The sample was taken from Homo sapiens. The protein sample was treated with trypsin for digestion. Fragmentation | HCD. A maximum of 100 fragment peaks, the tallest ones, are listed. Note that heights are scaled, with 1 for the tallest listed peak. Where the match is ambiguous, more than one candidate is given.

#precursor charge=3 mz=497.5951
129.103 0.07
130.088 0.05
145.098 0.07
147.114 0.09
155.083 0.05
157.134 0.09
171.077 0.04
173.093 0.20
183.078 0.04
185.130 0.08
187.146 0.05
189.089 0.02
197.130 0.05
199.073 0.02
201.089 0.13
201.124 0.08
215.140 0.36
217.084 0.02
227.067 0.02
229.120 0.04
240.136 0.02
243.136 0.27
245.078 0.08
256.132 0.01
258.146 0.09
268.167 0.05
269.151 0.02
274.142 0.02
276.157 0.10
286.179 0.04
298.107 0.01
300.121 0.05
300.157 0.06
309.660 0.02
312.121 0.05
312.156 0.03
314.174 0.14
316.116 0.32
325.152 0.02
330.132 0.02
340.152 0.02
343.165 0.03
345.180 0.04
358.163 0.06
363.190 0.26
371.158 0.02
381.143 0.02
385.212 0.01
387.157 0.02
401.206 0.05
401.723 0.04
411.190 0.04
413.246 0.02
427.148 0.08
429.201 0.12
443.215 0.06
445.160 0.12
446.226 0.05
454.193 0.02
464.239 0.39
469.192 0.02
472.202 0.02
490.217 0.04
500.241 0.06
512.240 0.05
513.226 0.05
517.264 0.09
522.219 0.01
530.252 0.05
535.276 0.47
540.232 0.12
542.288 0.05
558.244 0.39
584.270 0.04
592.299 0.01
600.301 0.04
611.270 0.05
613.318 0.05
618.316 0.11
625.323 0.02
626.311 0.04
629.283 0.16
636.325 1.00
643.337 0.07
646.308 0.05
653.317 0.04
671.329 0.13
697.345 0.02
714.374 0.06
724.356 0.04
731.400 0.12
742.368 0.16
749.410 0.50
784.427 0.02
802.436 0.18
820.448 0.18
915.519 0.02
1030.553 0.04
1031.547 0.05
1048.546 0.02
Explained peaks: y1 +K = 147.114, y2 +Q(deam) = 276.157, y3 +S = 363.190, y4 +T = 464.239, y5 +A = 535.276, y6 +T = 636.325, y7 +L = 749.410, y8 +A = 820.448, b2 +LE = 243.136, b3 +A = 314.174, b4 +E = 443.215, b5 +D = 558.244, b6 +I = 671.329, b7 +A = 742.368, y1-H2O = 129.103, y1-NH3 = 130.088, y2-H2O = 258.146, y3-H2O = 345.180, y3-H2O²⁺ = 173.093, y4-H2O = 446.226, y5-H2O = 517.264, y6-H2O = 618.316, y6-H2O²⁺ = 309.660, y7-H2O = 731.400, y8-H2O = 802.436, y8-H2O²⁺ = 401.723, y9-H2O = 915.519, y10-H2O = 1030.553, b5-H2O = 540.232, b6-H2O = 653.317, b7-H2O = 724.356, a2 = 215.140, a3 = 286.179, a5 = 530.252, a6 = 643.337, a7 = 714.374, internal IA-CO = 157.134, internal TS-H2O = 171.077, internal EA-H2O = 183.078, internal IA = 185.130, internal TS = 189.089, internal SQ(deam)-H2O = 199.073, internal EA = 201.089, internal DI-CO = 201.124, internal SQ(deam) = 217.084, internal ED-H2O = 227.067, internal DI = 229.120, internal ED = 245.078, internal TAT-H2O = 256.132, internal TAT = 274.142, internal AED-H2O = 298.107, internal DIA = 300.157, internal EAE-H2O = 312.121, internal AED = 316.116, internal EAE = 330.132, internal EDI-H2O = 340.152, internal EDI = 358.163, internal AEDI = 429.201, internal EAED = 445.160
Suggested sequence: LEAEDIALTATSQ(deam)K - 99%
Mods: deamidation on Q13 | Chemical formula: C63H107N15O26 | Calculated monoisotopic mass: 1489.7512 Da | Mass error: +8.2 ppm | Bonds covered: 12 of 13 | Taxon: Homo sapiens | Observed mass: 1489.763 Da